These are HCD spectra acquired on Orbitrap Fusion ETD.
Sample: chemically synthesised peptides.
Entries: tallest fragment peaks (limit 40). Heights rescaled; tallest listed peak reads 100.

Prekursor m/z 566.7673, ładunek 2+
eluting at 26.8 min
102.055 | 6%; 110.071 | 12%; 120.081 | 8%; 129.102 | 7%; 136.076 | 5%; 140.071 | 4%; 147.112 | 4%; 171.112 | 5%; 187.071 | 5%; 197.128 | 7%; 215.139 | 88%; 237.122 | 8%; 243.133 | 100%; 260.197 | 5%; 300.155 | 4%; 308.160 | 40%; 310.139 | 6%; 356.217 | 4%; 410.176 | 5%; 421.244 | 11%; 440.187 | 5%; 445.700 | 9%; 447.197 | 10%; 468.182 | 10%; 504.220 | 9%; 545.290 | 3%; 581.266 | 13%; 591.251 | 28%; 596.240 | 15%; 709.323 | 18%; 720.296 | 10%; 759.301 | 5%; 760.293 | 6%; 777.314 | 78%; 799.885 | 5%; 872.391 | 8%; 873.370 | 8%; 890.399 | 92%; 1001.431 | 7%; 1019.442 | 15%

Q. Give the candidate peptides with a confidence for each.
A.
- LELGESGHQY: confident, 99%

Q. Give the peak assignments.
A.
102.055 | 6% [imm E]; 110.071 | 12% [imm H]; 120.081 | 8% [n/a]; 129.102 | 7% [n/a]; 136.076 | 5% [imm Y]; 140.071 | 4% [n/a]; 147.112 | 4% [n/a]; 171.112 | 5% [internal-LG]; 187.071 | 5% [internal-GE]; 197.128 | 7% [n/a]; 215.139 | 88% [a2]; 237.122 | 8% [n/a]; 243.133 | 100% [b2]; 260.197 | 5% [n/a]; 300.155 | 4% [internal-ELG]; 308.160 | 40% [n/a]; 310.139 | 6% [y2]; 356.217 | 4% [b3]; 410.176 | 5% [internal-SGHQ]; 421.244 | 11% [n/a]; 440.187 | 5% [n/a]; 445.700 | 9% [y8++]; 447.197 | 10% [y3]; 468.182 | 10% [n/a]; 504.220 | 9% [y4]; 545.290 | 3% [n/a]; 581.266 | 13% [n/a]; 591.251 | 28% [y5]; 596.240 | 15% [n/a]; 709.323 | 18% [n/a]; 720.296 | 10% [y6]; 759.301 | 5% [y7-H2O]; 760.293 | 6% [y7-NH3]; 777.314 | 78% [y7]; 799.885 | 5% [n/a]; 872.391 | 8% [y8-H2O]; 873.370 | 8% [y8-NH3]; 890.399 | 92% [y8]; 1001.431 | 7% [y9-H2O]; 1019.442 | 15% [y9]

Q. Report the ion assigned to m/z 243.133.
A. The m/z 243.133 peak is b2, meaning the first 2 residues (LE), charge 1+.

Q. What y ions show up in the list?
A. y2, y3, y4, y5, y6, y7, y8 and y9.